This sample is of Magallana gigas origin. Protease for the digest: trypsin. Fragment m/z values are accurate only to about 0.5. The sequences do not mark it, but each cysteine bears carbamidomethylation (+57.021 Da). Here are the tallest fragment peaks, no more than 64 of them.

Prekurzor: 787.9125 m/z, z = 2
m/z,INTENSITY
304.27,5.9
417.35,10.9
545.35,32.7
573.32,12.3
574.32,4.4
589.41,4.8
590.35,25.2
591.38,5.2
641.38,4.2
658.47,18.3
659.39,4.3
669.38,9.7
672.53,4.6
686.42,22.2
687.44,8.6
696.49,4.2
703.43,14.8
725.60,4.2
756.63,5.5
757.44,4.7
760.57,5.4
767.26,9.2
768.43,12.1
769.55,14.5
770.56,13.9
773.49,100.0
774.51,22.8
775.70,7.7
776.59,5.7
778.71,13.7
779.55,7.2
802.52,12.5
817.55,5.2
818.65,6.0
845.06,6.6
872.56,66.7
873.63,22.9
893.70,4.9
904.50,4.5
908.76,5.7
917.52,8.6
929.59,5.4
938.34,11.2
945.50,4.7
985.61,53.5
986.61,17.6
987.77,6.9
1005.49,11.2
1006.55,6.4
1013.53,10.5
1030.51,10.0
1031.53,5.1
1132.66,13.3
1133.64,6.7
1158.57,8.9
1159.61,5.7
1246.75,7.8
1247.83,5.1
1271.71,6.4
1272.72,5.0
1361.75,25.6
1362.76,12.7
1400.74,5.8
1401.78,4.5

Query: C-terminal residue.
Arginine, written R.

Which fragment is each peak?
304.27 [y2] | 417.35 [y3] | 545.35 [y4] | 573.32 [b5-NH3] | 574.32 [b5-NH3 isotope] | 590.35 [b5] | 591.38 [b5 isotope] | 641.38 [y5-NH3] | 658.47 [y5] | 659.39 [y5 isotope] | 686.42 [b6-NH3] | 687.44 [b6-NH3 isotope] | 703.43 [b6] | 773.49 [y6] | 774.51 [y6 isotope] | 802.52 [b7] | 872.56 [y7] | 873.63 [y7 isotope] | 917.52 [b8] | 985.61 [y8] | 986.61 [y8 isotope] | 1013.53 [b9-NH3] | 1030.51 [b9] | 1031.53 [b9 isotope] | 1132.66 [y9] | 1133.64 [y9 isotope] | 1158.57 [b10] | 1159.61 [b10 isotope] | 1246.75 [y10] | 1247.83 [y10 isotope] | 1271.71 [b11] | 1272.72 [b11 isotope] | 1361.75 [y11] | 1362.76 [y11 isotope] | 1400.74 [b12] | 1401.78 [b12 isotope]

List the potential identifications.
NVDNFLVDLQIER
Probability: 0.99

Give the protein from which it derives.
NAD(P)H oxidase (H2O2-forming) (A0A8W8I9Z0), residues 780 to 792 (not unique: other genes encoding it, 1).